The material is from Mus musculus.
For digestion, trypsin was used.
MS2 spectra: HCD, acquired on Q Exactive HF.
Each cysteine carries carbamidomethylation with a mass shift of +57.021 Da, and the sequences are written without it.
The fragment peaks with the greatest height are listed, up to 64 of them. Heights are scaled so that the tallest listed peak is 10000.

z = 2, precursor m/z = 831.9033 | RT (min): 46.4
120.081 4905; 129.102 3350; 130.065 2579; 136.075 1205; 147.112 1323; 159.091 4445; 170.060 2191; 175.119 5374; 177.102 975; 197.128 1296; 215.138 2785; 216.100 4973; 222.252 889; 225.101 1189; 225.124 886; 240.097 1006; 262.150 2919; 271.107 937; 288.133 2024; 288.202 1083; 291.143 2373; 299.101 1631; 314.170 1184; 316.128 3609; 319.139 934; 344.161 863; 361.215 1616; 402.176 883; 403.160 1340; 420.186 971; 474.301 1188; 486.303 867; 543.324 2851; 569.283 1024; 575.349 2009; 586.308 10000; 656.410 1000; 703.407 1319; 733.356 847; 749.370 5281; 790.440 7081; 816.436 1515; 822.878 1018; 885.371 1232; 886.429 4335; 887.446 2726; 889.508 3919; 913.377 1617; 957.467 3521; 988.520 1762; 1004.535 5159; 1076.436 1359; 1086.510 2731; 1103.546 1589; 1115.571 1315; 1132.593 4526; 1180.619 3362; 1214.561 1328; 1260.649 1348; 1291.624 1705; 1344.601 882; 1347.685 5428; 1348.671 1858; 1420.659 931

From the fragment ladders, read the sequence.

At charge 2+, a precursor m/z of 831.9033 gives a neutral mass of 1661.792 Da.

y ions read from the C-terminal end; the starting point is water plus a proton (19.018):
y1 175.119: +156.101 = R
y2 262.150: +87.031 = S
y3 361.215: +99.065 = V
y4 474.301: +113.086 = L/I
y5 575.349: +101.048 = T
y6 703.407: +128.058 = Q
y7 790.440: +87.033 = S
y8 889.508: +99.068 = V
y9 1004.535: +115.027 = D
y10 1132.593: +128.058 = Q
y11 1260.649: +128.056 = Q
y12 1347.685: +87.036 = S
Beyond the last y ion, up to the whole peptide (MH+): 315.11 = a gap that fits E + W (order open)

Beginning at a proton (1.007), read the b ions from the N-terminus:
b2 316.128: +315.121 = a gap that fits E + W (order open)
b3 403.160: +87.032 = S

The steps fix [315.121]SQQDVSQTLVSR, where a mass stands for residues that they leave open. L stands for leucine or isoleucine, which have the same mass.

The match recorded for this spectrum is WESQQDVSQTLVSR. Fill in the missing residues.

WE weighs 315.122, for the gap of 315.121.
The whole peptide comes to 1661.801 Da, against 1661.792 measured.

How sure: 99%
Labelled peaks:
175.12,y1+
262.15,y2+
361.22,y3+
474.30,y4+
575.35,y5+
703.41,y6+
790.44,y7+
889.51,y8+
1004.54,y9+
1132.59,y10+
1260.65,y11+
1347.69,y12+
316.13,b2+
403.16,b3+
1115.57,y10-NH3+
288.13,a2+
159.09,imm. W